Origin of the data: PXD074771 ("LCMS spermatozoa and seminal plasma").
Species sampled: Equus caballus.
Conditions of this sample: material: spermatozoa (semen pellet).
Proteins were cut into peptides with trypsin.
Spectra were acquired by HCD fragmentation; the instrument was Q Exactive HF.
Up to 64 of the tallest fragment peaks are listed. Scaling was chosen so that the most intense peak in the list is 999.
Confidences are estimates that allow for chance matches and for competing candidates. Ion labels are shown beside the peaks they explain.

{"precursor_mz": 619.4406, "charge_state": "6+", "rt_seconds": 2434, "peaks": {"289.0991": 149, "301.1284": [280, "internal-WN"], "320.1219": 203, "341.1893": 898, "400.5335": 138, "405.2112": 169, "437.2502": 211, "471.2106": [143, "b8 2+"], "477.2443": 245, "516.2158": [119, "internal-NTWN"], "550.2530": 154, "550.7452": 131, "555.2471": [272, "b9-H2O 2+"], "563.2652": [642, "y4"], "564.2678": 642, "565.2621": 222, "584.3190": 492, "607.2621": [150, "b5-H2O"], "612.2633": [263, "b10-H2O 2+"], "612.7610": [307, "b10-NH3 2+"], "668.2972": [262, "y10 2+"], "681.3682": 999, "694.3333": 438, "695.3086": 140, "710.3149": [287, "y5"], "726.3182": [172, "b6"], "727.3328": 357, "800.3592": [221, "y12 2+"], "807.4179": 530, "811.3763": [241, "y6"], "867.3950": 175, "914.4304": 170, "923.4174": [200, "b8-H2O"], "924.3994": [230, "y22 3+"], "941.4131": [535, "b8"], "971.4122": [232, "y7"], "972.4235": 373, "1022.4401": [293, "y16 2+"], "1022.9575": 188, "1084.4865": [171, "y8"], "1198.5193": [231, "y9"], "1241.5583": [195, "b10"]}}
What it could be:
1. DVLHC[+57.0215]TNTWNPVC[+57.0215]ATDDITYHNIC[+57.0215]TFC[+57.0215]QQK (0.90)
PTMs: carbamidomethylation on C5, carbamidomethylation on C13, carbamidomethylation on C24 and carbamidomethylation on C27; Molecular formula: C157H235N45O52S4; Monoisotopic mass: 3710.6011 Da; Precursor mass error: -0.3 ppm; Matched intensity: 44%; Bond coverage: 12 of 29; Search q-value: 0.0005; Source protein: Kazal-like domain-containing protein (LOC106781590, A0A3Q2I1A3); Position in protein: 124-153; Organism: Equus caballus; Measured neutral mass: 3710.600 Da